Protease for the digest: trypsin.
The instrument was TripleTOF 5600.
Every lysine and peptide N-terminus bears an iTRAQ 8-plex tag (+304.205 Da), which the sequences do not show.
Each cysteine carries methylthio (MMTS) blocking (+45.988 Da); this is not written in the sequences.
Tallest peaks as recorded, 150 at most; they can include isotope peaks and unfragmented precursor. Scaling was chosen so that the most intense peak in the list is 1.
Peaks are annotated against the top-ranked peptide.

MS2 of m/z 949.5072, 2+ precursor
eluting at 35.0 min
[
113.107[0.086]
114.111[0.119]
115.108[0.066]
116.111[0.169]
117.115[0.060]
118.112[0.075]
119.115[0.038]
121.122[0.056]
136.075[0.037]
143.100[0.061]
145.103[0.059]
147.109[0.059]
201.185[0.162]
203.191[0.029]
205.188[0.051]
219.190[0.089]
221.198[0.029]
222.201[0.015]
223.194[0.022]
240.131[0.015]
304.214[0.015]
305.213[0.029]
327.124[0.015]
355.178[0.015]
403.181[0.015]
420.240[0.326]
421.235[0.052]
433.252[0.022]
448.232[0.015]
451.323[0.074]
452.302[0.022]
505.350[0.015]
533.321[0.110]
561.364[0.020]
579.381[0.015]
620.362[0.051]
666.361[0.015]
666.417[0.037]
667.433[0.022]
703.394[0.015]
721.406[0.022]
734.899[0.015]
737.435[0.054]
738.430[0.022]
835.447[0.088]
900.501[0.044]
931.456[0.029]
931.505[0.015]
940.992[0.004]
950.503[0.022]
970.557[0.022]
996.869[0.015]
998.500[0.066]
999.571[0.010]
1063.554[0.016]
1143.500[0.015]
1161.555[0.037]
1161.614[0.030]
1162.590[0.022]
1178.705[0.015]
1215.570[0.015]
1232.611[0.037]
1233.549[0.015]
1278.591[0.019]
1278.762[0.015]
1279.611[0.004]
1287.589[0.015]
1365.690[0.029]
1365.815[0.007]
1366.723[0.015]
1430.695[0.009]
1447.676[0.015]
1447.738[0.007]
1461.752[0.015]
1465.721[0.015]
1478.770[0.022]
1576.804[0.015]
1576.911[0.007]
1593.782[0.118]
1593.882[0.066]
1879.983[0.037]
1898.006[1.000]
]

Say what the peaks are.
- 113.107: reporter ion
- 114.111: reporter ion
- 115.108: reporter ion
- 116.111: reporter ion
- 117.115: reporter ion
- 118.112: reporter ion
- 119.115: reporter ion
- 121.122: reporter ion
- 136.075: imm Y
- 305.213: whole tag
- 420.240: b1
- 451.323: y1
- 533.321: b2
- 561.364: y2-18
- 579.381: y2
- 620.362: b3
- 666.417: y3
- 703.394: b4-18
- 721.406: b4
- 737.435: y4
- 835.447: b5
- 900.501: y5
- 940.992: parent-17^2
- 998.500: b6
- 1063.554: y6
- 1161.555: b7
- 1215.570: b8-17
- 1232.611: b8
- 1365.690: y9
- 1430.695: b10-17
- 1447.676: b10
- 1461.752: y10-17
- 1478.770: y10
- 1898.006: parent

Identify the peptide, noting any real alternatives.
1. DISTNYYASQK - near certain, 99%

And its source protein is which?
Endoplasmin (HSP90B1, P14625), residues 672 to 682.

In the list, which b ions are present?
b1, b2, b3, b4, b5, b6, b7, b8 and b10.

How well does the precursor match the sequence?
The calculated value is m/z 949.5094, and the resulting error is -2.3 ppm.

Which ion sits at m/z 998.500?
The peak at m/z 998.500 is assigned to b6, which represents the first 6 residues (DISTNY), charge 1+.